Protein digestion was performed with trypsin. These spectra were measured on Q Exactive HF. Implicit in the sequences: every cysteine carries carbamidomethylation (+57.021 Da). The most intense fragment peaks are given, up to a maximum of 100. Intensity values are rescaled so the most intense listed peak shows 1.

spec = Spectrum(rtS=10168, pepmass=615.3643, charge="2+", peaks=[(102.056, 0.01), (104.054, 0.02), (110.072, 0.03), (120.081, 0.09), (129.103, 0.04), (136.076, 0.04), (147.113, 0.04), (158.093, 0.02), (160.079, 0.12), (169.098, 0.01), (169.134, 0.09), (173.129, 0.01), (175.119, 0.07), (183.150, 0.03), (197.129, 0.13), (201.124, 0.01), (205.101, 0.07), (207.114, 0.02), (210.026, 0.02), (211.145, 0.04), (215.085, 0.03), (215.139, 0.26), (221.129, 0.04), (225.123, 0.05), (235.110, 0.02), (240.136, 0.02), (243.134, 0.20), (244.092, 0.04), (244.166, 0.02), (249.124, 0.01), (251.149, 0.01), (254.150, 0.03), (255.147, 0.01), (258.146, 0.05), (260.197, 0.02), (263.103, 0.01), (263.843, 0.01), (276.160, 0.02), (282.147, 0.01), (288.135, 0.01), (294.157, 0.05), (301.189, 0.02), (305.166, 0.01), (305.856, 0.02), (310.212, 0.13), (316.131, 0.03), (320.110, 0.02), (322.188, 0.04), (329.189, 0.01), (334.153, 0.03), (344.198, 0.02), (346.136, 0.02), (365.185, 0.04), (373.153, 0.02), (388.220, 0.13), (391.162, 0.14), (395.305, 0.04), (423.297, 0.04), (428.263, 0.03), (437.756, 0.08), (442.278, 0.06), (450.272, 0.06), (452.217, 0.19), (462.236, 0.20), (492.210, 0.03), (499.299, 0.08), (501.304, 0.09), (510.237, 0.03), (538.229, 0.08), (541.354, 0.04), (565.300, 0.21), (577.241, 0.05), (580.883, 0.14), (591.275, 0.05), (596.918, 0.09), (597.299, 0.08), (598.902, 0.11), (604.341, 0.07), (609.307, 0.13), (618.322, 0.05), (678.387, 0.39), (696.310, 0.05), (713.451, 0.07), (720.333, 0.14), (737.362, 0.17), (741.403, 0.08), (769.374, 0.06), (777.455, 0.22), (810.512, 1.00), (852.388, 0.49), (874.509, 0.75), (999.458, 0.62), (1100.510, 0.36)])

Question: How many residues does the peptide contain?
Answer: Length: 11 residues.

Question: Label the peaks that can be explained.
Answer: 147.11 [y1], 365.19 [y3], 452.22 [y4], 565.30 [y5], 678.39 [y6], 777.46 [y7], 874.51 [y8], 437.76 [y8²⁺], 243.13 [b2], 129.10 [y1-H2O], 301.19 [y3-CH4SO], 388.22 [y4-CH4SO], 501.30 [y5-CH4SO], 713.45 [y7-CH4SO], 810.51 [y8-CH4SO], 225.12 [b2-H2O], 102.06 [a1], 215.14 [a2], 310.21 [int. LPV], 423.30 [int. LLPV], 104.05 [imm M]

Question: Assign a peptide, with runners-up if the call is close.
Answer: ELLPVLISAM[+15.9949]K
Estimated probability: 99%
Likely co-fragmented peptide: MTFDQFWEK, 2+, precursor 616.28. Ions: 462.24 [y3], 609.31 [y4], 737.36 [y5], 852.39 [y6], 999.46 [y7], 1100.51 [y8]